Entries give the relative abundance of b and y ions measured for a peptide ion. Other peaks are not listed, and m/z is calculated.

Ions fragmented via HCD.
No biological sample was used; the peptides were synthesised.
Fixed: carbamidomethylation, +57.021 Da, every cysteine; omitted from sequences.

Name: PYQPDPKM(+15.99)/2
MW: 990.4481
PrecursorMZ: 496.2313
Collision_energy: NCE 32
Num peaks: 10
166.053 19 y1+
261.123 41 b2+
294.148 10 y2+
389.182 40 b3+
391.201 100 y3+
506.228 3 y4+
601.262 10 b5+
603.281 33 y5+
731.339 1 y6+
894.403 4 y7+

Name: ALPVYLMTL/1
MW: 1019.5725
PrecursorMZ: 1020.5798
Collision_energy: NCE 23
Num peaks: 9
282.181 6 b3+
364.190 3 y3+
381.250 13 b4+
544.313 52 b5+
640.337 20 y5+
657.397 100 b6+
788.438 83 b7+
836.459 73 y7+
889.485 56 b8+

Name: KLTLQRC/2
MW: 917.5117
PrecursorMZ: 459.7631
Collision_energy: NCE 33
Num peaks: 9
179.048 16 y1+
242.186 12 b2+
335.150 4 y2+
343.234 2 b3+
370.742 3 b6++
463.208 14 y3+
576.292 20 y4+
677.340 100 y5+
790.424 53 y6+

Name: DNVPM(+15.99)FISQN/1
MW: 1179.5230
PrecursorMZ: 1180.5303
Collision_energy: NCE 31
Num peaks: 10
230.077 62 b2+
261.119 12 y2+
329.146 19 b3+
348.151 29 y3+
426.198 6 b4+
573.234 10 b5+
608.304 25 y5+
833.386 42 b7+
852.392 100 y7+
1048.477 6 b9+

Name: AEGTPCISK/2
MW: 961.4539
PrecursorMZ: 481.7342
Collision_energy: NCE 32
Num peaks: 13
147.113 6 y1+
201.087 65 b2+
234.145 12 y2+
258.108 5 b3+
302.660 16 y5++
347.229 11 y3+
353.184 2 y6++
359.156 6 b4+
507.260 9 y4+
604.312 100 y5+
705.360 8 y6+
762.381 97 y7+
891.424 5 y8+

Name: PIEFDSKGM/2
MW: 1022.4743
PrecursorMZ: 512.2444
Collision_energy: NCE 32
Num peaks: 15
150.058 21 y1+
207.080 20 y2+
211.144 89 b2+
335.175 37 y3+
340.187 50 b3+
422.207 65 y4+
437.719 3 b8++
487.255 10 b4+
537.234 29 y5+
602.282 20 b5+
684.302 45 y6+
689.314 4 b6+
813.345 100 y7+
817.409 6 b7+
926.429 43 y8+

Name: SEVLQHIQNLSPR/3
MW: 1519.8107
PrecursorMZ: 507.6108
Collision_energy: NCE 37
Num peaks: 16
175.119 10 y1+
217.082 100 b2+
272.172 23 y2+
316.150 11 b3+
359.204 29 y3+
472.288 14 y4+
482.770 57 y8++
546.799 5 y9++
586.331 39 y5+
603.341 16 y10++
652.875 13 y11++
694.352 3 b6+
714.389 87 y6+
827.473 69 y7+
964.532 50 y8+
1092.591 11 y9+